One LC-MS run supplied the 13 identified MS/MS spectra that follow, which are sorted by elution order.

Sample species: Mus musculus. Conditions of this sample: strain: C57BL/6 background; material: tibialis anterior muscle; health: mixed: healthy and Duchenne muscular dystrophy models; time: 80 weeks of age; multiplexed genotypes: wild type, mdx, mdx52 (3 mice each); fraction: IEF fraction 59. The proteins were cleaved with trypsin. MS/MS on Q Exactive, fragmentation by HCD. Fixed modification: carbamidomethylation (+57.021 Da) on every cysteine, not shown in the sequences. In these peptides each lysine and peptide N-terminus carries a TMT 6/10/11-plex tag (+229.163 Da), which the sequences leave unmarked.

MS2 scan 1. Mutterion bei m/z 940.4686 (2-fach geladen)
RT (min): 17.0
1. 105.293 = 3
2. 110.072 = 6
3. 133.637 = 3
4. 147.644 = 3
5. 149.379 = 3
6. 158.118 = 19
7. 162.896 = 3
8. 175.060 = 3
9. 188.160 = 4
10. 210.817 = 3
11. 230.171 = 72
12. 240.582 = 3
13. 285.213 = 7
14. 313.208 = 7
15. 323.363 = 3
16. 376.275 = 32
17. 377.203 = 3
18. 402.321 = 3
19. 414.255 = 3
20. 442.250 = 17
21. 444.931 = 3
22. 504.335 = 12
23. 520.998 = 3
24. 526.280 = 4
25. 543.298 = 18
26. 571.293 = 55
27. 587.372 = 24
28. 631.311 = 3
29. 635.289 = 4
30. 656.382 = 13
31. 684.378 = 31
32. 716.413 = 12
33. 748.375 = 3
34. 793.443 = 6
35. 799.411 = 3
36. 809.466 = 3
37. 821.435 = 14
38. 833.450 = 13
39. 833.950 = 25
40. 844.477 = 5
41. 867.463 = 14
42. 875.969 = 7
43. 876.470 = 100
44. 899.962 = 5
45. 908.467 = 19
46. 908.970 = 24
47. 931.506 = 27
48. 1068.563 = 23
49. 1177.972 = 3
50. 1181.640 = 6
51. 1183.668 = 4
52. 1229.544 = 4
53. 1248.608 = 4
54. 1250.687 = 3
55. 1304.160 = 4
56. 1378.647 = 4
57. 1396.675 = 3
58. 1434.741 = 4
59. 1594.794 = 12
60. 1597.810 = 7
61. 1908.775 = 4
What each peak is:
376.28 → y1 +K
504.34 → y2 +Q
908.47 → y5 +QEM(+15.99)
377.20 → b1 +M(+15.99)
635.29 → b3 +EE
748.38 → b4 +L
1229.54 → b8
587.37 → y3-CH4SO
716.41 → y4-CH4SO
931.51 → y6-CH4SO
1068.56 → y7-CH4SO
1181.64 → y8-CH4SO
442.25 → b2-CH4SO
571.29 → b3-CH4SO
684.38 → b4-CH4SO
821.44 → b5-CH4SO
110.07 → immonium H
230.17 → intact tag
Possible sequences:
- M(+15.99)EELHSQEM(+15.99)QK	highly likely
Precursor mass error: +0.3 ppm; Protein's organism: Mus musculus; Observed mass: 1878.923 Da

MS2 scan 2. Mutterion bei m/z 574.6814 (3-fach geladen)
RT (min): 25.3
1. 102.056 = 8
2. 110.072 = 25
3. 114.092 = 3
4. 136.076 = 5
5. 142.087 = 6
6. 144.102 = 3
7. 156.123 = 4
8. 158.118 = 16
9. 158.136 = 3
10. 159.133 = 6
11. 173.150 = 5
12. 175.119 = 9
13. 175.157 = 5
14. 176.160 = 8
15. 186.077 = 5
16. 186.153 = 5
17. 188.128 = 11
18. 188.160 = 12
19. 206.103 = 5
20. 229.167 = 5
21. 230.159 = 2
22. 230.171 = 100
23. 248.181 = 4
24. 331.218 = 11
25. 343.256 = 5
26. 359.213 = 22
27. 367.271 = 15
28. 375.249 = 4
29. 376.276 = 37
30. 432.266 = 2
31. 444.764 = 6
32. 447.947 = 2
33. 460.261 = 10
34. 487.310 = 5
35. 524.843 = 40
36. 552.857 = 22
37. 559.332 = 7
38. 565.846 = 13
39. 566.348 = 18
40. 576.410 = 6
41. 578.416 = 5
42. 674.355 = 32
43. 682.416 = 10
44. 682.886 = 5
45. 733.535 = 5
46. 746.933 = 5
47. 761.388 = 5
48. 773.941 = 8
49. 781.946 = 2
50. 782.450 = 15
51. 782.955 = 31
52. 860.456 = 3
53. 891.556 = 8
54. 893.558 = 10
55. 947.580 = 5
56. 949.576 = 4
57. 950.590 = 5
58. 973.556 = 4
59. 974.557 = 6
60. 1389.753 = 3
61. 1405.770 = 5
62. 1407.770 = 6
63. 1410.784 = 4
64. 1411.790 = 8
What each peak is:
376.28 → y1 +K
733.54 → y2 +K
367.27 → y2++
524.84 → y5++ +SVE
682.42 → y8++ +TVD
359.21 → b1 +E
460.26 → b2 +T
559.33 → b3 +V
674.36 → b4 +D
761.39 → b5 +S
860.46 → b6 +V
331.22 → a1
432.27 → a2
102.06 → immonium E
230.17 → intact tag
Possible sequences:
- ETVDSVEKK	almost certain
Precursor mass error: +2.6 ppm; Protein's organism: Mus musculus; Observed mass: 1721.022 Da

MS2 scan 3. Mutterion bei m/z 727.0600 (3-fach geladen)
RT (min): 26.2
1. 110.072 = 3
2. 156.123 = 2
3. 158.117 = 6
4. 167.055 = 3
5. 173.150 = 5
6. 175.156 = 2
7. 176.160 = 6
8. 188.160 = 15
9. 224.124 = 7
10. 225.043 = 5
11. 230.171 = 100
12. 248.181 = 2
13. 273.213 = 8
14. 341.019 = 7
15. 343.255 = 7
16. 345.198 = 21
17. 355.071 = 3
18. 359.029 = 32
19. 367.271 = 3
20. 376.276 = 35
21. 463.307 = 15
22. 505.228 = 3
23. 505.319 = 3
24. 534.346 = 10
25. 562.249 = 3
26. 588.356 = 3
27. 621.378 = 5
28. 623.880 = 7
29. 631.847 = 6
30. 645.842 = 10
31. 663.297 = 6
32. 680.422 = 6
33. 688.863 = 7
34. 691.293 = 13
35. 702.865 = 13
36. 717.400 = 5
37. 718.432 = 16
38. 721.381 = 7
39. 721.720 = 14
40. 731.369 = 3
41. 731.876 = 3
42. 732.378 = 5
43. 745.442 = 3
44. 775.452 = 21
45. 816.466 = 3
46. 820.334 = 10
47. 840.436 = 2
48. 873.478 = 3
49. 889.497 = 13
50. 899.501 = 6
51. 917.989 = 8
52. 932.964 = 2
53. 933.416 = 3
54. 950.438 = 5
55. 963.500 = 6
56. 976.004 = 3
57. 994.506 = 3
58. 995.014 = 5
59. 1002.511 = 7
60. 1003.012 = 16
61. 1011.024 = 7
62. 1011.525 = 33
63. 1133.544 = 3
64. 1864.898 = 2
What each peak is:
376.28 → y1 +K
463.31 → y2 +S
534.35 → y3 +A
621.38 → y4 +S
718.43 → y5 +P
775.45 → y6 +G
889.50 → y7 +N
623.88 → y8++ +K
680.42 → y9++ +L
917.99 → y13++
345.20 → b1 +D
505.23 → b2 +C
562.25 → b3 +G
691.29 → b4 +E
820.33 → b5 +E
933.42 → b6 +L
645.84 → b7++ +K
702.87 → b8++ +N
731.37 → b9++ +G
663.30 → a4
721.38 → precursor-NH3+++
230.17 → intact tag
721.72 → precursor-NH3+++ 13C
731.88 → b9++ 13C
Possible sequences:
- DCGEELKNGPSASK	almost certain
Precursor mass error: +1.0 ppm; Observed mass: 2178.158 Da

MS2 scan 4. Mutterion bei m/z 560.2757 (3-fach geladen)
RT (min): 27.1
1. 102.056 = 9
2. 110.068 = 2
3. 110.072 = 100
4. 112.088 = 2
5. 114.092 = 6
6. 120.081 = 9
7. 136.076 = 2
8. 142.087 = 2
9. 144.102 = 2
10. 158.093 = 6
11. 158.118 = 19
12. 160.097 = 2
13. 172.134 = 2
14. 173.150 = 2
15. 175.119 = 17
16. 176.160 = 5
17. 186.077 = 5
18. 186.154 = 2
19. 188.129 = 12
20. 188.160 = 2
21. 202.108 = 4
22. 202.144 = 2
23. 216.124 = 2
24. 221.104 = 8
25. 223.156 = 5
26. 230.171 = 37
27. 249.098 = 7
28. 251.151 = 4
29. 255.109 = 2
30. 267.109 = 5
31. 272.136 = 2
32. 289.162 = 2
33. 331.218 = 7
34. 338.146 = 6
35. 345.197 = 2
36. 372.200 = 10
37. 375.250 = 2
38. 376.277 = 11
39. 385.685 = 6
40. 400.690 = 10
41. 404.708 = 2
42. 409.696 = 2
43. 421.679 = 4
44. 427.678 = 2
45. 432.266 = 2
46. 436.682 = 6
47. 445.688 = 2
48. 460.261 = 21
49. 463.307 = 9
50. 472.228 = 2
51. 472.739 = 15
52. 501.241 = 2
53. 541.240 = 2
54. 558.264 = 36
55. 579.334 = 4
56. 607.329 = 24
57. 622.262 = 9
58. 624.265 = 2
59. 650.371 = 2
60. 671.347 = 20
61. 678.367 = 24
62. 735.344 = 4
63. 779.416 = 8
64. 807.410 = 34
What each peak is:
175.12 → y1 +R
289.16 → y2 +N
622.26 → y5 +GEM(+15.99)
735.34 → y6 +L
331.22 → b1 +T
460.26 → b2 +E
607.33 → b3 +F
678.37 → b4 +A
807.41 → b5 +E
472.74 → b6++ +H
158.09 → y1-NH3
272.14 → y2-NH3
372.20 → y3-CH4SO
501.24 → y4-CH4SO
558.26 → y5-CH4SO
671.35 → y6-CH4SO
432.27 → a2
579.33 → a3
650.37 → a4
779.42 → a5
223.16 → HL-CO internal
249.10 → EH-H2O internal
251.15 → HL internal
267.11 → EH internal
338.15 → AEH internal
102.06 → immonium E
110.07 → immonium H
112.09 → immonium R-NH3
120.08 → immonium F
230.17 → intact tag
Possible sequences:
- TEFAEHLGEM(+15.99)NR	almost certain
Precursor mass error: +4.1 ppm; Protein's organism: Mus musculus; Observed mass: 1677.805 Da

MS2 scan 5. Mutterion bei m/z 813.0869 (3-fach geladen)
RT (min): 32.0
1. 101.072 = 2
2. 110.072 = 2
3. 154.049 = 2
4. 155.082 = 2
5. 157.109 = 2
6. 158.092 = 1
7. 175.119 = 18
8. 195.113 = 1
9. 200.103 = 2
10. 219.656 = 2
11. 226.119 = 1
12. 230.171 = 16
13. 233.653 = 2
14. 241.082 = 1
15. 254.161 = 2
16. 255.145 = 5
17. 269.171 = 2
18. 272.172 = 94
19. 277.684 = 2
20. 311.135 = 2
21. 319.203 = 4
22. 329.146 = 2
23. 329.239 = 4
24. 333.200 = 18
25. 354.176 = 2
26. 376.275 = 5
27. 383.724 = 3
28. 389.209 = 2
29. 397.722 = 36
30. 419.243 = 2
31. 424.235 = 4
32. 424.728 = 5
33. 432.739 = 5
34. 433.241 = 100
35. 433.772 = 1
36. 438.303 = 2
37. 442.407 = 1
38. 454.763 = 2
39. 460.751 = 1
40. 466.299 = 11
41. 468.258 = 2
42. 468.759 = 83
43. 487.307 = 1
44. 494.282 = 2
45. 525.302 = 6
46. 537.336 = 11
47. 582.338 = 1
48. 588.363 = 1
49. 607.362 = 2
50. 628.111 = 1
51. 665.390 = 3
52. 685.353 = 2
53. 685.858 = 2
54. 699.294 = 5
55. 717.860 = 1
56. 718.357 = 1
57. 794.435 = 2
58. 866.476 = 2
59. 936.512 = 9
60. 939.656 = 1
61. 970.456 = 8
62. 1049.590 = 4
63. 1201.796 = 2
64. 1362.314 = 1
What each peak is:
175.12 → y1 +R
272.17 → y2 +P
970.46 → y9
329.24 → b1 +V
466.30 → b2 +H
233.65 → b2++
537.34 → b3 +A
269.17 → b3++
665.39 → b4 +Q
333.20 → b4++
794.44 → b5 +E
397.72 → b5++
433.24 → b6++ +A
936.51 → b7 +A
468.76 → b7++
1049.59 → b8 +I
525.30 → b8++
157.11 → y1-H2O
158.09 → y1-NH3
254.16 → y2-H2O
255.15 → y2-NH3
389.21 → b5-NH3++
424.24 → b6-H2O++
424.73 → b6-NH3++
438.30 → a2
155.08 → PG internal
200.10 → AQ internal
226.12 → PGA internal
311.14 → AQE-H2O internal
329.15 → AQE internal
354.18 → PGAQ internal
101.07 → immonium Q
110.07 → immonium H
230.17 → intact tag
Possible sequences:
- VHAQEAAIIASM(+15.99)PGAQETDPR	almost certain
Precursor mass error: +4.9 ppm; Protein's organism: Mus musculus; Observed mass: 2436.239 Da

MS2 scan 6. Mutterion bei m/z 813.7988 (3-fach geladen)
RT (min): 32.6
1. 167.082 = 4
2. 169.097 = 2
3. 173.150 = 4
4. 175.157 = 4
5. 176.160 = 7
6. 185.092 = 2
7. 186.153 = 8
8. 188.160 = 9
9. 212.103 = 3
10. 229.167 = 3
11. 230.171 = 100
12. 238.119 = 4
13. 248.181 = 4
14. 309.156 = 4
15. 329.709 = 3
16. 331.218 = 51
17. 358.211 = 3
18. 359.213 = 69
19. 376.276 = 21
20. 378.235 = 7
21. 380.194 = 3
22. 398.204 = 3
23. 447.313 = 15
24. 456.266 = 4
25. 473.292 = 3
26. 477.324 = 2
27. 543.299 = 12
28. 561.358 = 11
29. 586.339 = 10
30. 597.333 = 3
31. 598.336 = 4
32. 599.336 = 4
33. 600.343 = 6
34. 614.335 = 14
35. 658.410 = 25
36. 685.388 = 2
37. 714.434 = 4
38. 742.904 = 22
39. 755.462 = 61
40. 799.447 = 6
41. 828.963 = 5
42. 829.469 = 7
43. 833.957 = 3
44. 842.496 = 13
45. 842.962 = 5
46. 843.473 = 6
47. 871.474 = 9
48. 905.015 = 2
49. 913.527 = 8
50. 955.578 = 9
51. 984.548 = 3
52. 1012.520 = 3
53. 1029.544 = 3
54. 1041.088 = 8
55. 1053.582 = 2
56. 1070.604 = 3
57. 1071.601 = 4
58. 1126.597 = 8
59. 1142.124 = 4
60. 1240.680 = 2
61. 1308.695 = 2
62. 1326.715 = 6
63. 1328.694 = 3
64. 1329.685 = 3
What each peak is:
376.28 → y1 +K
447.31 → y2 +A
561.36 → y3 +N
658.41 → y4 +P
329.71 → y4++
755.46 → y5 +P
378.24 → y5++
842.50 → y6 +S
955.58 → y7 +L
1070.60 → y8 +D
714.43 → y9++ +K
913.53 → y13++
1041.09 → y16++ +PSA
359.21 → b1 +E
456.27 → b2 +P
543.30 → b3 +S
614.34 → b4 +A
1012.52 → b8
685.39 → b9++ +K
742.90 → b10++ +D
799.45 → b11++ +L
842.96 → b12++ +S
1053.58 → y8-NH3
905.02 → y13-NH3++
833.96 → b12-H2O++
331.22 → a1
586.34 → a4
167.08 → PS-H2O internal
169.10 → AP internal
185.09 → PS internal
212.10 → PN internal
309.16 → PPN internal
380.19 → PPNA internal
473.29 → KD internal
871.47 → PATEKD internal
230.17 → intact tag
1071.60 → y8 13C
Possible sequences:
- EPSAPATEKDLSPPNAK	almost certain
Precursor mass error: +4.9 ppm; Protein's organism: Mus musculus; Observed mass: 2438.375 Da

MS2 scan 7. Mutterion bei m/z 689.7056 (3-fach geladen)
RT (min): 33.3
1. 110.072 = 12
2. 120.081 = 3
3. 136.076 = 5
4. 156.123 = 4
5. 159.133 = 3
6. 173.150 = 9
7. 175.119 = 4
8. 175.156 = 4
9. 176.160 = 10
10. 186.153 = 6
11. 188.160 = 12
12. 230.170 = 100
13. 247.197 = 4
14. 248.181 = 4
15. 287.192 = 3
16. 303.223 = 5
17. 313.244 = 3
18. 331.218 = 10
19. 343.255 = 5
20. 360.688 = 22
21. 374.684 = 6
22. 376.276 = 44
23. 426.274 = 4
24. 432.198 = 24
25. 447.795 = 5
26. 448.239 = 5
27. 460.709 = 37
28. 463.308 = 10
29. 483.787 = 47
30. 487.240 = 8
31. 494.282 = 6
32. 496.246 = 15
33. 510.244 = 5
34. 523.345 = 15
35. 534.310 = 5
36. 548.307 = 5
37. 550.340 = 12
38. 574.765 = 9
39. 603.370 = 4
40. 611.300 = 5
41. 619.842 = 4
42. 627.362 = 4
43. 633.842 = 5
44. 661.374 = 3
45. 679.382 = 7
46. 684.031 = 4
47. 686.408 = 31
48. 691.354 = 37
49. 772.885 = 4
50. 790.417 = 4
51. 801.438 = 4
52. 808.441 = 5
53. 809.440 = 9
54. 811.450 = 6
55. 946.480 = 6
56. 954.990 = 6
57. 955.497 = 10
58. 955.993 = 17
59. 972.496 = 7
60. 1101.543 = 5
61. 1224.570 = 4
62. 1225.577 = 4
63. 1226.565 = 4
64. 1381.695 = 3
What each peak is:
376.28 → y1 +K
523.35 → y2 +F
686.41 → y3 +Y
801.44 → y4 +D
972.50 → y6 +GN
1101.54 → y7 +E
331.22 → b1 +T
494.28 → b2 +Y
426.27 → b3++ +K
483.79 → b4++ +D
548.31 → b5++ +E
633.84 → b7++ +GN
1381.70 → b8 +D
691.35 → b8++
772.89 → b9++ +Y
303.22 → a1
684.03 → precursor-NH3+++
120.08 → immonium F
136.08 → immonium Y
230.17 → intact tag
Possible sequences:
- TYKDEGNDYFK	almost certain
Precursor mass error: +1.0 ppm; Protein's organism: Mus musculus; Observed mass: 2066.095 Da

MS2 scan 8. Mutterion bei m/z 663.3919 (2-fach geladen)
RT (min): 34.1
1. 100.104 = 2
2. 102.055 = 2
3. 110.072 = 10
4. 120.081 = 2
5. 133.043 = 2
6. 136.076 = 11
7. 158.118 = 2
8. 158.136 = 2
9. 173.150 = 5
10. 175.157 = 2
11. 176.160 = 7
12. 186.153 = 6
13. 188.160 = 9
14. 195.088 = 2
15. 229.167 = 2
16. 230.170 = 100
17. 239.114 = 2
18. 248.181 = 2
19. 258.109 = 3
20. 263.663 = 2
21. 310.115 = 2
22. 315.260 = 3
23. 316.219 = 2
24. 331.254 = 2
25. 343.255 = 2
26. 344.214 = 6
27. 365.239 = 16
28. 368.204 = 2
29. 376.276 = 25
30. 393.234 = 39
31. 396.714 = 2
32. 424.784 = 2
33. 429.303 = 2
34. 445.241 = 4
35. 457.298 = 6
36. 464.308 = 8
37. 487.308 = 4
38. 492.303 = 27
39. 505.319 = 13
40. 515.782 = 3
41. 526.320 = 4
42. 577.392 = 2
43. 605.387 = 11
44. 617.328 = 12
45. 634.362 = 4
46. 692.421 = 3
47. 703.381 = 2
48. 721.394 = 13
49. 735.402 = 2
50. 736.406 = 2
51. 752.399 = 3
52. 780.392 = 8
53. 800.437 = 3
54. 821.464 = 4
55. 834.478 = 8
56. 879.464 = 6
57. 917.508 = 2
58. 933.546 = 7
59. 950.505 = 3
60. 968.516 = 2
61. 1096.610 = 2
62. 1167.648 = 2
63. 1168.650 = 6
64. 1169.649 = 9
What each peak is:
376.28 → y1 +K
505.32 → y2 +E
634.36 → y3 +E
721.39 → y4 +S
834.48 → y5 +I
933.55 → y6 +V
393.23 → b1 +Y
492.30 → b2 +V
605.39 → b3 +I
692.42 → b4 +S
821.46 → b5 +E
950.51 → b6 +E
487.31 → y2-H2O
703.38 → y4-H2O
365.24 → a1
464.31 → a2
577.39 → a3
102.06 → immonium E
136.08 → immonium Y
230.17 → intact tag
Possible sequences:
- YVISEEK	almost certain
Precursor mass error: +3.6 ppm; Observed mass: 1324.769 Da

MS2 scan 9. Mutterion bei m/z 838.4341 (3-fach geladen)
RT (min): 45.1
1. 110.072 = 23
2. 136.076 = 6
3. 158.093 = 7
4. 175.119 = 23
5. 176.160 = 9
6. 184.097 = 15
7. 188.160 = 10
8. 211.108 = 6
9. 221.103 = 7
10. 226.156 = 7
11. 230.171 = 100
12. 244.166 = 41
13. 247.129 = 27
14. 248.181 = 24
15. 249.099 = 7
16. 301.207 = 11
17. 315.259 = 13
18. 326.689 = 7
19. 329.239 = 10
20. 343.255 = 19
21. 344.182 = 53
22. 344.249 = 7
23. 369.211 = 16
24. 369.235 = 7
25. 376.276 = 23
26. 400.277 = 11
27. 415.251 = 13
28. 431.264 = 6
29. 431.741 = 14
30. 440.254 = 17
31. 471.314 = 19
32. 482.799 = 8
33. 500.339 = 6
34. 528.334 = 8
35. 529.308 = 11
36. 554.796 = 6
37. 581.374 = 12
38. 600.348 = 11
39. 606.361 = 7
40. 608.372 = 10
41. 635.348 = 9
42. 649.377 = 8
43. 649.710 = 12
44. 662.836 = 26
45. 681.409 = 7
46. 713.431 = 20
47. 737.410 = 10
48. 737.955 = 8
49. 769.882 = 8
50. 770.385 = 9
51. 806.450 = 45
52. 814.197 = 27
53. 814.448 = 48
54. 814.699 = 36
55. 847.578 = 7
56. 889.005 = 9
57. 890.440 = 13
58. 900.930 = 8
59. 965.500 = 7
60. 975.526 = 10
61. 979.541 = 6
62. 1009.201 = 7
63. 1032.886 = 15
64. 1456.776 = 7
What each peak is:
175.12 → y1 +R
529.31 → y5
600.35 → y6 +A
713.43 → y7 +I
975.53 → y9 +FD
326.69 → b3++ +REH
440.25 → b5++ +IN
662.84 → b9++
769.88 → b11++ +VD
900.93 → b13++ +FD
158.09 → y1-NH3
635.35 → b3-NH3
431.74 → b5-NH3++
110.07 → immonium H
230.17 → intact tag
770.39 → b11++ 13C
Possible sequences:
- REHINLGCDVDFDIAGPSIR	highly likely
Precursor mass error: +4.3 ppm; Protein's organism: Mus musculus; Observed mass: 2512.280 Da

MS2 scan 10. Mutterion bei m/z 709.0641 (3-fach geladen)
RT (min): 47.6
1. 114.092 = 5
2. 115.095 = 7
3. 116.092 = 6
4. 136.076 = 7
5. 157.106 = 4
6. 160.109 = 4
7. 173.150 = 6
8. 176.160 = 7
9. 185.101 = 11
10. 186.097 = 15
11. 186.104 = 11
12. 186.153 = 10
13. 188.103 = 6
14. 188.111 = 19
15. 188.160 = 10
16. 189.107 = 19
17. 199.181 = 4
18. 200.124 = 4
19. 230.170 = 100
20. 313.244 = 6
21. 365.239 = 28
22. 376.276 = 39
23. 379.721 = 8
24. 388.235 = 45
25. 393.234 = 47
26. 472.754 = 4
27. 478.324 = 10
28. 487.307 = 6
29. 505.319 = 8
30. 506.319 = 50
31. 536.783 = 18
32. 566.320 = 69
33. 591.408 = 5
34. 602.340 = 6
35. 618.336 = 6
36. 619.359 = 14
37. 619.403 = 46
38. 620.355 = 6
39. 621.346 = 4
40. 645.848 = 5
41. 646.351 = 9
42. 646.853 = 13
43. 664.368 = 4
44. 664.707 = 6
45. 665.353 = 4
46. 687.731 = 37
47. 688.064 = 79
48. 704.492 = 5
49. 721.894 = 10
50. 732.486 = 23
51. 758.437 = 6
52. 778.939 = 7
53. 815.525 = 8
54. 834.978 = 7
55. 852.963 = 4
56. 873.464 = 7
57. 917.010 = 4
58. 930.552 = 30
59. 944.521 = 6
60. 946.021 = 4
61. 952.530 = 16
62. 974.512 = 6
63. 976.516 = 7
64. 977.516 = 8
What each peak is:
376.28 → y1 +K
505.32 → y2 +E
619.36 → y3 +N
388.24 → y4++ +R
566.32 → y7++ +LQD
393.23 → b1 +Y
506.32 → b2 +L
619.40 → b3 +L
732.49 → b4 +L
487.31 → y2-H2O
602.34 → y3-NH3
758.44 → y4-NH3
379.72 → y4-NH3++
873.46 → y5-NH3
815.53 → b5-CH4SO
930.55 → b6-CH4SO
365.24 → a1
478.32 → a2
591.41 → a3
704.49 → a4
687.73 → precursor-CH4SO+++
136.08 → immonium Y
230.17 → intact tag
688.06 → precursor-CH4SO+++ 13C
Possible sequences:
- YLLLM(+15.99)DLQDRNEK	almost certain
Precursor mass error: +2.4 ppm; Protein's organism: Mus musculus; Observed mass: 2124.170 Da

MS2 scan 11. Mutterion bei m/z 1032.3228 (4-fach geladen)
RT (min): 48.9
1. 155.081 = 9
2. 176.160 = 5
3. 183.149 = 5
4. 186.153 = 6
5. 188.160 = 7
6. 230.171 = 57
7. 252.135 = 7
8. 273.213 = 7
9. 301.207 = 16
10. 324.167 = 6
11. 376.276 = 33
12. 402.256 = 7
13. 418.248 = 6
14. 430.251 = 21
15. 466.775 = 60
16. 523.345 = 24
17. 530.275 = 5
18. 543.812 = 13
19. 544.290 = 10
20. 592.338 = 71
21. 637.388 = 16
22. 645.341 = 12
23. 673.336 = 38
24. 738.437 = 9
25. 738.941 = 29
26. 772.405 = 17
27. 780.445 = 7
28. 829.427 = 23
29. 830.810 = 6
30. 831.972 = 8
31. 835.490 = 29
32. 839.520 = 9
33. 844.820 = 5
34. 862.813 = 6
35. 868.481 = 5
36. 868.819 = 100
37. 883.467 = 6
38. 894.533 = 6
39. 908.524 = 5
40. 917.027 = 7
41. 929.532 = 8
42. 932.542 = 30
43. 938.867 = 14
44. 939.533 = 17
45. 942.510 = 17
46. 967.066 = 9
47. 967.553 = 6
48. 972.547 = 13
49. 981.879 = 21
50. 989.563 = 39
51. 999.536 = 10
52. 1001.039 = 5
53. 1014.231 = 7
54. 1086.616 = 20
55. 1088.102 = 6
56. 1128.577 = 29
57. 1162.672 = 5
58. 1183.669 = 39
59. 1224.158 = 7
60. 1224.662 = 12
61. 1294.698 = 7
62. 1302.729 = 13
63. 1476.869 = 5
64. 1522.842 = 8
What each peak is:
376.28 → y1 +K
523.35 → y2 +F
637.39 → y3 +N
738.44 → y4 +T
835.49 → y5 +P
418.25 → y5++
932.54 → y6 +P
466.78 → y6++
989.56 → y7 +G
1086.62 → y8 +P
543.81 → y8++
1183.67 → y9 +P
592.34 → y9++
1522.84 → y12 +PIE
301.21 → b1 +A
430.25 → b2 +E
544.29 → b3 +N
673.34 → b4 +E
772.41 → b5 +V
829.43 → b6 +G
942.51 → b7 +I
999.54 → b8 +G
1128.58 → b9 +E
883.47 → b15++
1302.73 → b21++
868.82 → b21+++
938.87 → b23+++ +PI
981.88 → b24+++ +E
1014.23 → b25+++ +P
1294.70 → y10-H2O
273.21 → a1
402.26 → a2
645.34 → a4
155.08 → PG internal
252.14 → PPG internal
839.52 → PVVAKD internal
230.17 → intact tag
Possible sequences:
- AENEVGIGEPSLPSRPVVAKDPIEPPGPPTNFK	almost certain
Precursor mass error: -2.4 ppm; Protein's organism: Mus musculus; Observed mass: 4125.262 Da

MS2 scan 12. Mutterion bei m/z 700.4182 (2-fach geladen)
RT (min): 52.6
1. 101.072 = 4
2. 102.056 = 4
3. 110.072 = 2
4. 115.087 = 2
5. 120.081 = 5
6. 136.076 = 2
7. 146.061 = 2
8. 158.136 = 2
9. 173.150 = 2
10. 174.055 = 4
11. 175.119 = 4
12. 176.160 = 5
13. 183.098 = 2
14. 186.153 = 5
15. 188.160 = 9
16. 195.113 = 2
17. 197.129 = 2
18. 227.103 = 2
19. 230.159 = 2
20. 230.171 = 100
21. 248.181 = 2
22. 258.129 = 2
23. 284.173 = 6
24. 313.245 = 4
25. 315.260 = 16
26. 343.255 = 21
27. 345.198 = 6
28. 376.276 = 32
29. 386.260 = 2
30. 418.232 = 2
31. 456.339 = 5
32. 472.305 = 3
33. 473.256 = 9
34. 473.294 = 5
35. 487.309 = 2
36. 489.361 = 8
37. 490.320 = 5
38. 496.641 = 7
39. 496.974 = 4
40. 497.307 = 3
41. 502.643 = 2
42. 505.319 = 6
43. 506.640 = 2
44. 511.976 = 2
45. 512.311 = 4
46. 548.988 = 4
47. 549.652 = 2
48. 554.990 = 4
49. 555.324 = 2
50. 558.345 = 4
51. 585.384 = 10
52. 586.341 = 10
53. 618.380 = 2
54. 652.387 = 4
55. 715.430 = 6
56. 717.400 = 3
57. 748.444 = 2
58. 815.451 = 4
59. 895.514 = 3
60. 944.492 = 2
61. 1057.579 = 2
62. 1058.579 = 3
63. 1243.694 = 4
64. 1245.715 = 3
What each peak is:
376.28 → y1 +K
505.32 → y2 +E
652.39 → y3 +F
815.45 → y4 +Y
944.49 → y5 +E
1057.58 → y6 +I
343.26 → b1 +I
456.34 → b2 +I
585.38 → b3 +E
748.44 → b4 +Y
895.51 → b5 +F
487.31 → y2-H2O
315.26 → a1
102.06 → immonium E
120.08 → immonium F
136.08 → immonium Y
230.17 → intact tag
Possible sequences:
- IIEYFEK	almost certain
Precursor mass error: +3.9 ppm; Protein's organism: Mus musculus; Observed mass: 1398.822 Da

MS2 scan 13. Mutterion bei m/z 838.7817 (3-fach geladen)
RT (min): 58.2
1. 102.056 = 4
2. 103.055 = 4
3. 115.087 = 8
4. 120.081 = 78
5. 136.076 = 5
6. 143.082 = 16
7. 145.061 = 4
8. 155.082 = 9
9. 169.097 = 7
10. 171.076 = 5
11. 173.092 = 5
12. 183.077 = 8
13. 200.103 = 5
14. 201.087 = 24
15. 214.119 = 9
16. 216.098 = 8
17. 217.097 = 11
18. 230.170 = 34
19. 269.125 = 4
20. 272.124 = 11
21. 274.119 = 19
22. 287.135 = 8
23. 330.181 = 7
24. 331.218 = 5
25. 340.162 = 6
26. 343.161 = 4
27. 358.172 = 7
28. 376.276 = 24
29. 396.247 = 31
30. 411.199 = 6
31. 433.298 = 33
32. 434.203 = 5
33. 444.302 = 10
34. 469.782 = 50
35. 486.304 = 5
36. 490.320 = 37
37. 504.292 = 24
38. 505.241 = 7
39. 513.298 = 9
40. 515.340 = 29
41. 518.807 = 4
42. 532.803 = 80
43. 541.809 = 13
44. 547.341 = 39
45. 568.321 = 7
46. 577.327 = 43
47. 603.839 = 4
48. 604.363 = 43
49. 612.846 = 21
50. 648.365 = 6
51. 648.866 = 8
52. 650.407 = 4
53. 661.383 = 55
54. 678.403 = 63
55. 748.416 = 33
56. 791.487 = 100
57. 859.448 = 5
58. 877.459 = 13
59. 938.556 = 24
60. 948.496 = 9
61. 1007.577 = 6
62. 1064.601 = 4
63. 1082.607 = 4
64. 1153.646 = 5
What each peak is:
376.28 → y1 +K
433.30 → y2 +G
490.32 → y3 +G
547.34 → y4 +G
604.36 → y5 +G
661.38 → y6 +G
748.42 → y7 +S
877.46 → y8 +E
948.50 → y9 +A
331.22 → b1 +T
444.30 → b2 +L
515.34 → b3 +A
678.40 → b4 +Y
791.49 → b5 +L
938.56 → b6 +F
1082.61 → b8 +SG
1153.65 → b9 +A
859.45 → y8-H2O
1007.58 → b7-H2O
1064.60 → b8-H2O
650.41 → a4
115.09 → AA-CO internal
143.08 → AA internal
145.06 → SG internal
173.09 → AE-CO internal
183.08 → AE-H2O internal
200.10 → GAA internal
201.09 → AE internal
214.12 → AAA internal
216.10 → SGA internal
272.12 → AAE internal
287.14 → SGAA internal
343.16 → AAAE internal
102.06 → immonium E
120.08 → immonium F
136.08 → immonium Y
230.17 → intact tag
Possible sequences:
- TLAYLFSGAAAAAEAESGGGGGK	almost certain
Precursor mass error: +2.6 ppm; Protein's organism: Mus musculus; Observed mass: 2513.323 Da